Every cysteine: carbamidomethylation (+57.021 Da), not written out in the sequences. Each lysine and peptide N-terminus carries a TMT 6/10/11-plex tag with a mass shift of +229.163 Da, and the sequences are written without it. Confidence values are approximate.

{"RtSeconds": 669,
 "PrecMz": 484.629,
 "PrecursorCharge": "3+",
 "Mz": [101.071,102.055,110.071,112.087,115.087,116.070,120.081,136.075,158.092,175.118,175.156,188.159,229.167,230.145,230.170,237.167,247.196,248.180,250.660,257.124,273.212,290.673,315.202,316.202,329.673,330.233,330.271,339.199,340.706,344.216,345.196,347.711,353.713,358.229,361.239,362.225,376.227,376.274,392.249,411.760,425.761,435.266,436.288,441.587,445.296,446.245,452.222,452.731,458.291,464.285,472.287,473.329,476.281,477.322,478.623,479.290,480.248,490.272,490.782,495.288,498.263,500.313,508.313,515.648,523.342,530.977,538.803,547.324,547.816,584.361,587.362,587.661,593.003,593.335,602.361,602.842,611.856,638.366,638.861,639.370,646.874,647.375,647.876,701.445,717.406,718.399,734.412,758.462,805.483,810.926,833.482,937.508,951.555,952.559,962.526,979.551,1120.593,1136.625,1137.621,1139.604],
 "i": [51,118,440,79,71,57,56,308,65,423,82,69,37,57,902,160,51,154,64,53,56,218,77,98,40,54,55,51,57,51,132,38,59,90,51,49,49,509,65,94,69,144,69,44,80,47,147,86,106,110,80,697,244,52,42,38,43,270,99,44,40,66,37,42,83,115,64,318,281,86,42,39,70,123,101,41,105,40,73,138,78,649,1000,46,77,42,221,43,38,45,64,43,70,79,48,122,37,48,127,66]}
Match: NRPPGVEPK
Estimated confidence: confident, 99%
Elemental formula: C59[13C]8H112N16[15N]2O17; Calculated monoisotopic mass: 1450.8662 Da; Protein: Tyrosine-protein kinase SYK (SYK, F1N9Y5); Measured neutral mass: 1450.865 Da; Termini: one end was not made by the enzyme; Stretches of unproven order: none
Ion assignments: 102.055: imm(E); 112.087: imm(R-NH3); 230.170: whole tag; 237.167: y2^2; 250.660: b2^2; 290.673: b3-NH3^2; 339.199: b4-NH3^2; 344.216: b1; 347.711: b4^2; 376.227: b5^2; 376.274: y1; 425.761: b6^2; 473.329: y2; 478.623: precursor-H2O^3; 490.272: b7^2; 500.313: b2; 538.803: b8^2; 584.361: y3-H2O; 602.361: y3; 701.445: y4; 734.412: b5-NH3; 758.462: y5; 833.482: b6-NH3; 951.555: a7; 952.559: y7; 962.526: b7-NH3; 979.551: b7

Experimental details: Species of origin: Gallus gallus. Protease for the digest: trypsin. The mass spectrometer used was Q Exactive Plus, with HCD as the fragmentation method.